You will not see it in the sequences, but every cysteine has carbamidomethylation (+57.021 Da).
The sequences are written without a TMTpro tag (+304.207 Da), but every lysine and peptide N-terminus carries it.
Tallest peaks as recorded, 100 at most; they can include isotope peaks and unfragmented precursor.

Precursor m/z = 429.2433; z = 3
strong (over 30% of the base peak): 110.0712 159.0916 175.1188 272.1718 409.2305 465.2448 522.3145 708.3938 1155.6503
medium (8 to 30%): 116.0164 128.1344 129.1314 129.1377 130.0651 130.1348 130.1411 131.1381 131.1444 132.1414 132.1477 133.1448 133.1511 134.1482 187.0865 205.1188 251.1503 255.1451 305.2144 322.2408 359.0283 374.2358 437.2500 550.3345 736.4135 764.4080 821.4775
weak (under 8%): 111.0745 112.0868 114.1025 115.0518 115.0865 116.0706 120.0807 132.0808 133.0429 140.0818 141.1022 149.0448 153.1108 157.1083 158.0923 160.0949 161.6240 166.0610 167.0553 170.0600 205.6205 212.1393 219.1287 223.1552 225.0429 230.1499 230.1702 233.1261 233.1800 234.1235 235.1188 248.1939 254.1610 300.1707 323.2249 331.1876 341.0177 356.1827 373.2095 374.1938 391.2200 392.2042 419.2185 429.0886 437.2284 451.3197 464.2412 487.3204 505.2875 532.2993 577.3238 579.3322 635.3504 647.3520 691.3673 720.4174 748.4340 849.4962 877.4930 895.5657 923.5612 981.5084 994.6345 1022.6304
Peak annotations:
  159.0916 immonium W
  465.2448 b1
  522.3145 y4
  272.1718 y2
  110.0712 immonium H
  409.2305 y3
  708.3938 y5
  175.1188 y1
  764.4080 b3
  255.1451 y2-NH3
  550.3345 a2
  128.1344 reporter
  130.1411 reporter
  736.4135 a3
  131.1381 reporter
  134.1482 reporter
  132.1414 reporter
  132.1477 reporter
  131.1444 reporter
  129.1377 reporter
  130.1348 reporter
  133.1511 reporter
  133.1448 reporter
  129.1314 reporter
  437.2500 a1
  821.4775 y6
  205.1188 y3++
  305.2144 cleaved tag
  251.1503 int IH
  392.2042 y3-NH3
  235.1188 int HP
  437.2284 int WIH
  691.3673 y5-NH3
  158.0923 y1-NH3
  160.0949 immonium W iso1
  877.4930 b4
  133.0429 immonium C(cam)
  391.2200 y3-H2O
  254.1610 y2-H2O
  112.0868 immonium R-NH3
  223.1552 int IH-CO
  505.2875 y4-NH3
  300.1707 int LW
  157.1083 y1-H2O
  849.4962 a4
  111.0745 immonium H iso1
  205.6205 y3++ iso1
Plausible peptides:
1. CLWIHPR (99%)
Chemical formula: C53[13C]7H93N15[15N]2O12S; Error: -0.4 ppm; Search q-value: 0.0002; Species: Rattus norvegicus; Order not shown by the fragments: none

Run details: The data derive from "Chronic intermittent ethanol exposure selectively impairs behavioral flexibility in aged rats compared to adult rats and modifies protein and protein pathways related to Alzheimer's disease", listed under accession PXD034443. The sample comes from Rattus norvegicus. Sample conditions: material: hippocampus; time: aged (70 weeks old at start); tmt mix: ethanol gavage and water gavage rats; fraction: 16. Digestion was done with trypsin. Data acquired on Q Exactive HF.